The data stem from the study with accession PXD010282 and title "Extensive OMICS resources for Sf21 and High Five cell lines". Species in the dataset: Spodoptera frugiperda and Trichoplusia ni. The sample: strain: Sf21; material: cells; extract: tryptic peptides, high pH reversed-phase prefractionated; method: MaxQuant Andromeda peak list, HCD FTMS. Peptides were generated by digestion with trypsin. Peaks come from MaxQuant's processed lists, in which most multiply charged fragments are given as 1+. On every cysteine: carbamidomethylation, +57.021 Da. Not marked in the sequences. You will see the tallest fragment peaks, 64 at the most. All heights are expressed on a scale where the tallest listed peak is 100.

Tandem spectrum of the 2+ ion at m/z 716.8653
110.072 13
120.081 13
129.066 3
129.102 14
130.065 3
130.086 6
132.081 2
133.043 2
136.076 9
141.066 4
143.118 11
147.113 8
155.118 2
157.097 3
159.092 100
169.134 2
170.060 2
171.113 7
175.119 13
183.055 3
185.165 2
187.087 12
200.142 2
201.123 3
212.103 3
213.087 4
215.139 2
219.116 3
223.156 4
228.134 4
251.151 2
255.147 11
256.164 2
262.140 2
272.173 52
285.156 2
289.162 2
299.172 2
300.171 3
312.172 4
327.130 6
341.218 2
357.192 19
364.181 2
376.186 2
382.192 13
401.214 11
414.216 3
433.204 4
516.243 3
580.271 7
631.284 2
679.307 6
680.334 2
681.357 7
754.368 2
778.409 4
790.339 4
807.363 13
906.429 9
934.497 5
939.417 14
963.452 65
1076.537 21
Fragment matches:
| m/z | ion |
|---|---|
| 175.119 | y1 |
| 272.173 | y2 |
| 401.214 | y3 |
| 516.243 | y4 |
| 679.307 | y5 |
| 807.363 | y6 |
| 906.429 | y7 |
| 963.452 | y8 |
| 1076.537 | y9 |
| 171.113 | b2 |
| 357.192 | b3 |
| 255.147 | y2-NH3 |
| 790.339 | y6-NH3 |
| 143.118 | a2 |
| 129.102 | int GV-CO |
| 157.097 | int GV |
| 228.134 | int VQ |
| 285.156 | int GVQ |
| 300.171 | int LW |
| 136.076 | Y immonium |
| 159.092 | W immonium |
Suggested sequence: GLWIGVQYDEPR (confidence 0.99)
Modifications: none
Theoretical neutral mass: 1431.7147 Da
Precursor error: +1.0 ppm
Backbone bonds with an ion: 10 of 11
Observed mass: 1431.716 Da